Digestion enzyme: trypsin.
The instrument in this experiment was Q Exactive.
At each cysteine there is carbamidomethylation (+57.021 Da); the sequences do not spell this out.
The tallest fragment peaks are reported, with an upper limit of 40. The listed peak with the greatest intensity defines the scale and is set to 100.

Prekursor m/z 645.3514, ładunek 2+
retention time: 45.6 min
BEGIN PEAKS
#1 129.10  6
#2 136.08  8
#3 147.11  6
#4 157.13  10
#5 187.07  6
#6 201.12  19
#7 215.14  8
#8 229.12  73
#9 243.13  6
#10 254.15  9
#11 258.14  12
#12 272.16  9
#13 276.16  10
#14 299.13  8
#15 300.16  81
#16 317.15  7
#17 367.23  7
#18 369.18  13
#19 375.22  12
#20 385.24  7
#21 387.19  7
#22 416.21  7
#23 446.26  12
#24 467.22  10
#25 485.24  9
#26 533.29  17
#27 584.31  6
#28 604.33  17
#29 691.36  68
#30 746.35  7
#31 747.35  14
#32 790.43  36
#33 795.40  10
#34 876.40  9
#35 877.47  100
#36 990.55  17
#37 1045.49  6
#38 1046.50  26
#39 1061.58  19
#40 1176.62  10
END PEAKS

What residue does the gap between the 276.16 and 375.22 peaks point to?
Difference 99.06, in line with valine (V) (residue mass 99.07).

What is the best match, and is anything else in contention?
IDALSVSASAVEK
Confidence: very strong
Not ruled out: none found

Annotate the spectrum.
y9 (877.47) | b3 (300.16) | b2 (229.12) | y7 (691.36) | y8 (790.43) | y11 (1061.58) | a2 (201.12) | y10 (990.55) | y6 (604.33) | y5 (533.29) | y3 (375.22) | y4 (446.26) | y2-H2O (258.14) | y2 (276.16) | y12 (1176.62) | a3 (272.16) | int. DALS (387.19) | int. SASA (317.15) | y1 (147.11) | y1-H2O (129.10) | int. DA (187.07)